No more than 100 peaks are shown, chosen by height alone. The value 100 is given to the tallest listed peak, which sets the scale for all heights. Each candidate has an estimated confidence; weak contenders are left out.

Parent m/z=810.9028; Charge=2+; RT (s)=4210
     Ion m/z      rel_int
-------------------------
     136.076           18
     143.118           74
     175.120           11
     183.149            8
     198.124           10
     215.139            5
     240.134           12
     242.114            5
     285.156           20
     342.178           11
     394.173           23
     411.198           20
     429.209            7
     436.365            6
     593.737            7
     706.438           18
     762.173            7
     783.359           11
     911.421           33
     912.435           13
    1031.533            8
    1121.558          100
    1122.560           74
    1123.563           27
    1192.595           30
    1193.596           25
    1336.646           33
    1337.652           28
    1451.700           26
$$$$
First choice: [Carbamidomethyl]-LNGSAPIQVC[Carbamidomethyl]WYR
ID confidence: favoured
Peak assignments: 136.076 = immonium Y | 143.118 = a1 | 175.120 = y1 | 285.156 = b2 | 342.178 = b3 | 411.198 = b4-18 | 429.209 = b4 | 783.359 = y5 | 911.421 = y6 | 1121.558 = y8 | 1122.560 = y8 13C | 1123.563 = y8 13C2 | 1192.595 = y9 | 1193.596 = y9 13C | 1336.646 = y11 | 1337.652 = y11 13C

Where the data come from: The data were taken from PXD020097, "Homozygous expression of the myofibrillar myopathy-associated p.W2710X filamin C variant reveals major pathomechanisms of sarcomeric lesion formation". The analysed material came from Mus musculus. The study examines homozygous knock-in mice carrying the myofibrillar myopathy-associated filamin C p.W2711X truncation to uncover mechanisms of sarcomeric lesion formation. Type I and type II fibers were laser-microdissected from soleus muscle of homozygous and wild-type mice and compared by label-free spectral-counting proteomics. Laser microdissection of type I and II soleus fiber sarcoplasm; formic acid lysis, reduction/alkylation, tryptic digestion; ~200 ng peptides on UltiMate 3000 nano LC coupled to Q Exactive, label-free DDA; Mascot search, spectral counting. Experimental condition: material: soleus muscle fiber sarcoplasm, laser-microdissected; extract: tryptic digest. Proteins were digested with trypsin. MS/MS acquired on Q Exactive.